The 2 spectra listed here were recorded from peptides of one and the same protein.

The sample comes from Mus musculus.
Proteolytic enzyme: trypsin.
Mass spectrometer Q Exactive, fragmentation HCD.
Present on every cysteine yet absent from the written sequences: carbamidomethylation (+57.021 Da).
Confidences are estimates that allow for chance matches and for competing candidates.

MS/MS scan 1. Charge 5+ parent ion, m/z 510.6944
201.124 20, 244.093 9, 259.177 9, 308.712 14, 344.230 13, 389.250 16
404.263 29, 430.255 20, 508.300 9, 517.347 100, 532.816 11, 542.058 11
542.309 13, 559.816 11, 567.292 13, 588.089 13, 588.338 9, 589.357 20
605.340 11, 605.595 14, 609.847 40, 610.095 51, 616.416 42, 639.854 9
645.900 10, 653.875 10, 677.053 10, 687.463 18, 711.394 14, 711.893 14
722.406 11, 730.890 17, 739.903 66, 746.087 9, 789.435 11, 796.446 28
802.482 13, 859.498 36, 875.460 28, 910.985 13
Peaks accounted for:
m/z 404.263: y3
m/z 517.347: y4
m/z 259.177: y4++
m/z 616.416: y5
m/z 308.712: y5++
m/z 344.230: y6++
m/z 802.482: y7
m/z 859.498: y8
m/z 430.255: y8++
m/z 508.300: y10++
m/z 746.087: y21+++
m/z 201.124: b2
m/z 589.357: b11++
m/z 645.900: b12++
m/z 796.446: b15++
m/z 244.093: int. GDA
Ranked matches:
  ISLAHSLTRVVIEDGVGDAVLTRK, probability 0.99

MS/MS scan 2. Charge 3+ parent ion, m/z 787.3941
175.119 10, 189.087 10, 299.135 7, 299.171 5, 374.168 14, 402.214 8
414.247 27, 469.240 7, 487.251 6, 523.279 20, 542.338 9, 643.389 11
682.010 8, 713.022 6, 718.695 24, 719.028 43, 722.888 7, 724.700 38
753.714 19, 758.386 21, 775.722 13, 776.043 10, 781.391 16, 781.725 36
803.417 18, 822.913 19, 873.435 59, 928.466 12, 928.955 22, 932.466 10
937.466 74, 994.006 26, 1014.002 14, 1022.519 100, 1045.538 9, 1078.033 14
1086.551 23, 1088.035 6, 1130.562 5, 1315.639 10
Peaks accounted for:
m/z 175.119: y1
m/z 414.247: y4
m/z 542.338: y5
m/z 643.389: y6
m/z 803.417: y7
m/z 402.214: y7++
m/z 932.466: y8
m/z 1045.538: y9
m/z 523.279: y9++
m/z 758.386: y13++
m/z 822.913: y14++
m/z 873.435: y15++
m/z 937.466: y16++
m/z 994.006: y17++
m/z 1022.519: y18++
m/z 682.010: y18+++
m/z 1086.551: y19++
m/z 724.700: y19+++
m/z 753.714: y20+++
m/z 189.087: b2
m/z 374.168: b4
m/z 487.251: b5
m/z 1315.639: b12
m/z 928.466: y16-H2O++
m/z 928.955: y16-NH3++
m/z 1014.002: y18-NH3++
m/z 1078.033: y19-NH3++
m/z 299.135: b3-H2O
m/z 469.240: b5-H2O
m/z 781.391: prec-H2O+++
m/z 781.725: prec-NH3+++
m/z 299.171: int. QGL
Ranked matches:
  TSQGLQTEQRADLECTKPAAR, probability 0.99

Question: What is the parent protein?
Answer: Complement C3 (C3, P01027).